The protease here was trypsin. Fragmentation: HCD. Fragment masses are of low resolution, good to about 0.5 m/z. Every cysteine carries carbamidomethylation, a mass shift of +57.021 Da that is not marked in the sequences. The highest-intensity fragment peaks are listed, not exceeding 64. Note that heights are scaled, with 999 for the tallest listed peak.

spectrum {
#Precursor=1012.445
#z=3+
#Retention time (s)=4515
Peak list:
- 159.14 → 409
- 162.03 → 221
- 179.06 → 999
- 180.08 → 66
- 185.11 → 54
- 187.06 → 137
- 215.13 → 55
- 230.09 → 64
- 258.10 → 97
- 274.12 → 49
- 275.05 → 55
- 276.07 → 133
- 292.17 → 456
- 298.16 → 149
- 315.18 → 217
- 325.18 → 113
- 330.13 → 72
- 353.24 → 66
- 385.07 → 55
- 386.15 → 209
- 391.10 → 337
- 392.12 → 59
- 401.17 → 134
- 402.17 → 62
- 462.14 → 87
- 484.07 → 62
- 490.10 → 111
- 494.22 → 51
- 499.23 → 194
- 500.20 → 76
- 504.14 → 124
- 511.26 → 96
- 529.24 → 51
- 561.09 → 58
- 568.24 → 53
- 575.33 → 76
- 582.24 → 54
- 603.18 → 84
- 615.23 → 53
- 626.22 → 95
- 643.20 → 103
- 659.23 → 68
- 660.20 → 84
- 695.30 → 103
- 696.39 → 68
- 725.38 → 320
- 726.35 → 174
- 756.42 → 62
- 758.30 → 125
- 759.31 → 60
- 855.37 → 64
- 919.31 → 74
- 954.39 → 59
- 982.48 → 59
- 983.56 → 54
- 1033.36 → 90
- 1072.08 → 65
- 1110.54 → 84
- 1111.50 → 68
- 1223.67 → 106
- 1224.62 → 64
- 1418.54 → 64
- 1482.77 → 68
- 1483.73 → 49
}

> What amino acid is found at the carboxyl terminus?
Cysteine [C].

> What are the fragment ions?
179.06  y1 +C
292.17  y2 +I
391.10  y3 +V
215.13  b2 +DV
401.17  b3 +W
529.24  b4 +K
626.22  b5 +P
725.38  b6 +V
982.48  b8 +PC
1110.54  b9 +Q
1223.67  b10 +I
1482.77  b12 +CV
162.03  y1-NH3
274.12  y2-H2O
511.26  b4-H2O
187.06  a2
159.14  immonium W
392.12  y3 isotope
726.35  b6 isotope
1111.50  b9 isotope
1224.62  b10 isotope
1483.73  b12 isotope

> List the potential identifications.
DVWKPVPCQICVCDNGNVLCDDVIC - 99%

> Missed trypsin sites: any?
No, none.

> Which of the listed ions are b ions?
b2, b3, b4, b5, b6, b8, b9, b10 and b12.